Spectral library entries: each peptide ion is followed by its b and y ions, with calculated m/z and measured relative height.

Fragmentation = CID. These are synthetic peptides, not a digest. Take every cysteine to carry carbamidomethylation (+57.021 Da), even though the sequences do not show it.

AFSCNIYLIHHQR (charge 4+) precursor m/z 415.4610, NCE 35
147.417 : 1 = y3+++
175.119 : 1 = y1
193.103 : 1 = y4+++
219.113 : 8 = b2
220.622 : 1 = y3++
230.798 : 1 = y5+++
268.493 : 2 = y6+++
289.151 : 1 = y4++
303.178 : 1 = y2
306.145 : 1 = b3
322.847 : 5 = y7+++
345.693 : 8 = y5++
360.542 : 3 = y8+++
398.556 : 1 = y9+++
402.235 : 37 = y6++
440.236 : 1 = y3
451.900 : 1 = y10+++
452.889 : 1 = b11+++
466.175 : 1 = b4
480.910 : 59 = y11+++
483.767 : 100 = y7++
495.575 : 1 = b12+++
540.309 : 5 = y8++
577.295 : 1 = y4
580.218 : 16 = b5
597.331 : 2 = y9++
610.300 : 1 = b10++
677.346 : 1 = y10++
690.379 : 1 = y5
693.302 : 3 = b6
856.366 : 1 = b7

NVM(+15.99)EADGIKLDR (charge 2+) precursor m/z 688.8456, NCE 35
214.119 : 5 = b2
290.146 : 6 = y2
351.219 : 2 = y6++
361.154 : 11 = b3
403.230 : 22 = y3
444.251 : 10 = y8++
487.734 : 5 = b9++
490.197 : 15 = b4
531.325 : 34 = y4
544.276 : 9 = b10++
561.234 : 10 = b5
582.290 : 100 = y10++
631.824 : 47 = y11++
644.409 : 32 = y5
676.261 : 40 = b6
701.430 : 71 = y6
733.282 : 5 = b7
816.457 : 28 = y7
846.366 : 11 = b8
887.495 : 29 = y8
974.461 : 4 = b9
1016.537 : 35 = y9
1087.545 : 9 = b10
1163.573 : 22 = y10
1202.572 : 24 = b11
1262.641 : 1 = y11

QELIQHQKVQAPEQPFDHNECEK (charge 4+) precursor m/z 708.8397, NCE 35
258.108 : 7 = b2
272.782 : 1 = y6+++
276.155 : 2 = y2
283.118 : 1 = y4++
311.124 : 1 = y7+++
335.854 : 1 = b8+++
340.139 : 1 = y5++
360.147 : 3 = y8+++
371.193 : 3 = b3
375.201 : 3 = b6++
392.498 : 1 = y9+++
408.669 : 27 = y6++
435.184 : 1 = y10+++
435.242 : 1 = b11+++
436.186 : 8 = y3
439.230 : 6 = b7++
466.182 : 10 = y7++
467.593 : 18 = b12+++
478.198 : 1 = y11+++
484.277 : 2 = b4
503.277 : 5 = b8++
510.549 : 11 = y12+++
510.607 : 11 = b13+++
552.812 : 6 = b9++
553.293 : 5 = b14+++
565.229 : 4 = y4
588.243 : 44 = y9++
609.937 : 12 = y15+++
612.335 : 3 = b5
616.841 : 7 = b10++
652.272 : 42 = y10++
652.359 : 42 = b11++
652.635 : 42 = y16+++
679.272 : 16 = y5
700.886 : 100 = b12++
716.794 : 2 = y11++
741.008 : 44 = y18+++
749.394 : 7 = b6
756.710 : 52 = b19+++
765.320 : 91 = y12++
765.407 : 91 = b13++
799.724 : 3 = b20+++
800.838 : 51 = y13++
816.331 : 14 = y6
821.389 : 41 = y20+++
829.436 : 8 = b14++
859.083 : 44 = y21+++
864.868 : 26 = y14++
877.453 : 5 = b7
896.082 : 2 = b22+++
902.098 : 4 = y22+++
914.402 : 32 = y15++
931.357 : 14 = y7
951.497 : 2 = b16++
978.449 : 10 = y16++
1005.548 : 2 = b8
1009.010 : 2 = b17++
1042.479 : 2 = y17++
1078.426 : 4 = y8
1104.616 : 1 = b9
1111.008 : 1 = y18++
1134.561 : 1 = b19++
1175.479 : 17 = y9
1232.675 : 1 = b10
1288.122 : 3 = y21++
1303.537 : 1 = y10
1303.712 : 1 = b11
1352.643 : 1 = y22++
1432.580 : 1 = y11
1529.633 : 1 = y12
1529.807 : 1 = b13
1600.670 : 1 = y13

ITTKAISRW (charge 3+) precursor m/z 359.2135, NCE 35
181.103 : 1 = y2++
205.097 : 10 = y1
215.139 : 10 = b2
222.644 : 1 = b4++
224.619 : 1 = y3++
258.163 : 1 = b5++
281.161 : 1 = y4++
314.705 : 2 = b6++
316.679 : 1 = y5++
380.727 : 3 = y6++
431.251 : 70 = y7++
436.272 : 1 = b8++
444.282 : 1 = b4
448.230 : 8 = y3
481.775 : 100 = y8++
515.319 : 2 = b5
561.314 : 2 = y4
628.403 : 1 = b6
632.352 : 4 = y5
760.446 : 1 = y6

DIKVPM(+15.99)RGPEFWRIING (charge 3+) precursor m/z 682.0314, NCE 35
229.118 : 1 = b2
277.171 : 1 = b5++
303.166 : 1 = y3
357.213 : 2 = b3
379.719 : 1 = y6++
416.250 : 1 = y4
428.739 : 1 = b7++
453.253 : 1 = y7++
456.282 : 13 = b4
457.250 : 3 = b8++
505.776 : 1 = b9++
517.775 : 1 = y8++
553.334 : 1 = b5
566.301 : 1 = y9++
570.298 : 1 = b10++
572.352 : 1 = y5
643.832 : 51 = b11++
672.862 : 7 = y11++
700.370 : 1 = b6
746.380 : 1 = y12++
758.431 : 1 = y6
794.906 : 100 = y13++
814.922 : 1 = b13++
844.440 : 48 = y14++
856.471 : 1 = b7
871.464 : 5 = b14++
905.499 : 2 = y7
908.488 : 17 = y15++
913.492 : 1 = b8
928.006 : 5 = b15++
985.027 : 1 = b16++
1010.545 : 1 = b9
1034.542 : 1 = y8
1131.595 : 1 = y9
1139.588 : 1 = b10
1188.616 : 1 = y10

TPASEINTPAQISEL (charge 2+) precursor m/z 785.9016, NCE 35
261.145 : 3 = y2
270.145 : 2 = b3
348.177 : 19 = y3
357.177 : 2 = b4
461.261 : 15 = y4
486.219 : 7 = b5
589.319 : 12 = y5
599.304 : 23 = b6
660.356 : 2 = y6
713.346 : 27 = b7
757.409 : 100 = y7
814.394 : 58 = b8
858.457 : 20 = y8
911.447 : 1 = b9
972.500 : 25 = y9
982.484 : 16 = b10
1085.584 : 7 = y10
1110.543 : 37 = b11
1214.626 : 2 = y11
1223.627 : 70 = b12
1301.658 : 4 = y12
1310.659 : 17 = b13
1439.701 : 1 = b14

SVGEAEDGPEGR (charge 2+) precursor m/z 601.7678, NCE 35
175.119 : 1 = y1
187.108 : 14 = b2
232.140 : 20 = y2
244.129 : 5 = b3
361.183 : 1 = y3
373.172 : 18 = b4
380.167 : 1 = y7++
415.686 : 11 = y8++
444.209 : 13 = b5
458.236 : 26 = y4
480.207 : 2 = y9++
508.718 : 75 = y10++
515.257 : 39 = y5
558.252 : 6 = y11++
573.251 : 27 = b6
630.284 : 100 = y6
688.278 : 18 = b7
745.300 : 11 = b8
759.327 : 75 = y7
830.364 : 74 = y8
842.353 : 1 = b9
959.406 : 7 = y9
971.395 : 20 = b10
1016.428 : 67 = y10
1028.417 : 7 = b11

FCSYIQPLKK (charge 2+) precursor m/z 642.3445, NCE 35
275.208 : 4 = y2
307.205 : 1 = y5++
308.106 : 20 = b2
388.292 : 1 = y3
395.138 : 6 = b3
445.279 : 1 = y7++
485.345 : 45 = y4
488.795 : 5 = y8++
558.202 : 3 = b4
568.810 : 31 = y9++
569.292 : 31 = b9++
613.403 : 15 = y5
671.286 : 6 = b5
726.487 : 26 = y6
799.344 : 10 = b6
889.551 : 26 = y7
896.397 : 1 = b7
976.583 : 100 = y8
1009.481 : 7 = b8
1136.613 : 2 = y9
1137.576 : 5 = b9

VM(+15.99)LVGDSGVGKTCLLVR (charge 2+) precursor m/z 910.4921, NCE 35
274.187 : 2 = y2
360.195 : 16 = b3
387.271 : 4 = y3
459.264 : 8 = b4
473.779 : 1 = y8++
500.355 : 3 = y4
516.285 : 3 = b5
523.313 : 2 = y9++
530.279 : 1 = b11++
580.803 : 1 = b12++
595.340 : 12 = y11++
631.312 : 17 = b6
652.853 : 7 = y12++
660.386 : 13 = y5
681.364 : 21 = y13++
717.360 : 3 = b14++
718.344 : 4 = b7
730.898 : 29 = y14++
761.434 : 41 = y6
775.365 : 4 = b8
787.440 : 55 = y15++
823.436 : 3 = b16++
860.958 : 12 = y16++
874.434 : 18 = b9
889.529 : 18 = y7
931.455 : 2 = b10
946.550 : 74 = y8
1045.619 : 16 = y9
1059.550 : 7 = b11
1102.640 : 27 = y10
1160.598 : 6 = b12
1189.672 : 100 = y11
1304.699 : 17 = y12
1320.629 : 2 = b13
1361.721 : 73 = y13
1433.713 : 3 = b14
1460.789 : 15 = y14
1546.797 : 5 = b15
1573.873 : 10 = y15
1645.865 : 9 = b16

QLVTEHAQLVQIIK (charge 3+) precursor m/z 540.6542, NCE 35
147.113 : 1 = y1
187.144 : 1 = y3++
242.150 : 2 = b2
251.173 : 1 = y4++
260.197 : 2 = y2
300.708 : 1 = y5++
341.218 : 1 = b3
354.687 : 1 = b6++
357.250 : 1 = y6++
373.281 : 2 = y3
390.206 : 1 = b7++
421.279 : 1 = y7++
442.266 : 1 = b4
454.235 : 2 = b8++
456.797 : 4 = y8++
501.340 : 6 = y4
510.777 : 1 = b9++
525.327 : 10 = y9++
560.311 : 2 = b10++
571.309 : 1 = b5
589.848 : 26 = y10++
600.408 : 8 = y5
624.341 : 1 = b11++
640.372 : 100 = y11++
680.883 : 2 = b12++
689.906 : 42 = y12++
708.367 : 1 = b6
713.492 : 9 = y6
737.425 : 1 = b13++
746.448 : 2 = y13++
779.405 : 1 = b7
841.551 : 4 = y7
907.463 : 1 = b8
912.588 : 3 = y8
1020.547 : 1 = b9
1049.647 : 1 = y9
1119.616 : 1 = b10

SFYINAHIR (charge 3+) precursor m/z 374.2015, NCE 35
175.119 : 1 = y1
213.135 : 1 = y3++
235.108 : 12 = b2
288.203 : 1 = y2
305.675 : 1 = y5++
362.217 : 7 = y6++
398.171 : 1 = b3
425.262 : 1 = y3
443.748 : 100 = y7++
496.299 : 1 = y4
511.255 : 1 = b4
517.283 : 3 = y8++
610.342 : 1 = y5
625.298 : 1 = b5
723.426 : 1 = y6

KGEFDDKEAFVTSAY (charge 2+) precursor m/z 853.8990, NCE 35
253.118 : 3 = y2
315.166 : 4 = b3
340.150 : 2 = y3
441.198 : 10 = y4
462.235 : 5 = b4
475.217 : 1 = b8++
508.258 : 1 = y9++
510.735 : 4 = b9++
540.266 : 6 = y5
577.262 : 24 = b5
584.269 : 6 = b10++
623.285 : 4 = y11++
633.804 : 19 = b11++
684.328 : 26 = b12++
687.335 : 8 = y6
692.289 : 27 = b6
696.820 : 9 = y12++
727.844 : 28 = b13++
758.372 : 2 = y7
761.341 : 1 = y13++
763.362 : 100 = b14++
820.384 : 16 = b7
887.415 : 1 = y8
949.426 : 17 = b8
1015.509 : 15 = y9
1020.463 : 29 = b9
1130.536 : 15 = y10
1167.532 : 37 = b10
1245.563 : 4 = y11
1266.600 : 67 = b11
1367.648 : 10 = b12
1392.632 : 3 = y12
1454.680 : 1 = b13
1521.674 : 1 = y13
1525.717 : 1 = b14
1578.696 : 8 = y14

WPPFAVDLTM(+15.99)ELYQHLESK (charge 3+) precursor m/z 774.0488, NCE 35
234.145 : 17 = y2
238.639 : 1 = y4++
284.139 : 73 = b2
307.169 : 1 = y5++
363.187 : 13 = y3
371.198 : 5 = y6++
381.192 : 7 = b3
452.730 : 11 = y7++
476.271 : 22 = y4
509.272 : 21 = y8++
528.261 : 14 = b4
599.298 : 16 = b5
613.330 : 47 = y5
647.311 : 23 = y10++
697.835 : 30 = y11++
698.366 : 53 = b6
741.389 : 45 = y6
754.377 : 88 = y12++
811.890 : 45 = y13++
813.393 : 12 = b7
861.424 : 65 = y14++
896.943 : 100 = y15++
904.452 : 75 = y7
922.937 : 13 = b15++
926.477 : 11 = b8
970.477 : 56 = y16++
979.479 : 7 = b16++
1017.536 : 18 = y8
1027.525 : 8 = b9
1044.001 : 32 = b17++
1087.517 : 50 = b18++
1146.579 : 13 = y9
1174.560 : 6 = b10
1293.614 : 4 = y10
1303.603 : 6 = b11
1394.662 : 5 = y11
1416.687 : 4 = b12
1507.746 : 3 = y12
1579.750 : 2 = b13
1721.841 : 1 = y14

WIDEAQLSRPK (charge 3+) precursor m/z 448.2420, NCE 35
147.113 : 1 = y1
200.637 : 1 = y3++
244.153 : 2 = y4++
244.166 : 2 = y2
300.171 : 8 = b2
300.695 : 8 = y5++
364.724 : 2 = y6++
400.243 : 9 = y7++
400.267 : 9 = y3
415.198 : 1 = b3
464.764 : 10 = y8++
487.299 : 8 = y4
522.278 : 100 = y9++
544.240 : 1 = b4
550.280 : 1 = b9++
578.820 : 25 = y10++
600.383 : 7 = y5
615.277 : 2 = b5
728.441 : 1 = y6
743.336 : 1 = b6
799.478 : 1 = y7
856.420 : 1 = b7
928.521 : 1 = y8
943.452 : 1 = b8
1043.548 : 1 = y9
1099.553 : 1 = b9